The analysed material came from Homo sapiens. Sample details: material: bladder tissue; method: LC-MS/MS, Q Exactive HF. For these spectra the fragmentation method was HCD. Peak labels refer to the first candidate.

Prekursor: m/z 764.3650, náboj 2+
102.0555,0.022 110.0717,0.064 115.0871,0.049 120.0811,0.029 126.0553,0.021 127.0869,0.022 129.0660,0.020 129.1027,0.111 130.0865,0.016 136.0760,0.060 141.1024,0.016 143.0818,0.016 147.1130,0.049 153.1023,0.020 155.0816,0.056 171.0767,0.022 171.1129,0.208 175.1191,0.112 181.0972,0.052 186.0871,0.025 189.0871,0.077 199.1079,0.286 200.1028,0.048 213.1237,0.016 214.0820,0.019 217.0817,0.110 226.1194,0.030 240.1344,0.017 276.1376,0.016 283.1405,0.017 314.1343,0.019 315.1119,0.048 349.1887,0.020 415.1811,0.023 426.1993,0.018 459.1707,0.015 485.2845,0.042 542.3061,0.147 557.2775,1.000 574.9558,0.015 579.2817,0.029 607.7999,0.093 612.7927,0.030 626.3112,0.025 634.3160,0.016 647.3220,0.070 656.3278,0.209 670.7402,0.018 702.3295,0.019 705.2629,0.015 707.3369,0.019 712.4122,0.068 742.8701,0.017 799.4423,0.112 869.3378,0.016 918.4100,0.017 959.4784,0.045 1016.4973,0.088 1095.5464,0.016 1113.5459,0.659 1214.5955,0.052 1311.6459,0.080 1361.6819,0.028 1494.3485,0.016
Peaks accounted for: 175.1191 (y1); 485.2845 (y5); 542.3061 (y6); 712.4122 (y8); 799.4423 (y9); 959.4784 (y10); 1016.4973 (y11); 1113.5459 (y12); 557.2775 (y12^2); 1214.5955 (y13); 607.7999 (y13^2); 1311.6459 (y14); 656.3278 (y14^2); 217.0817 (b2); 314.1343 (b3); 415.1811 (b4); 1095.5464 (y12-18); 647.3220 (y14-18^2); 189.0871 (a2); 127.0869 (internal PG-28); 155.0816 (internal PG); 171.1129 (internal GL); 181.0972 (internal PT-18); 199.1079 (internal PT); 315.1119 (internal PGC[Carbamidomethyl]); 102.0555 (imm. E)
Possible peptides:
1) SEPTPGC[Carbamidomethyl]SGLGPGGVR (prob. 0.99)
Formula: C62H102N20O23S
Calculated mass: 1526.7147 Da
Explained intensity: 79%
Bond coverage: 10 of 15
Protein's organism: Homo sapiens
Order taken from the database: S1-E2, G9-L10, P12-V15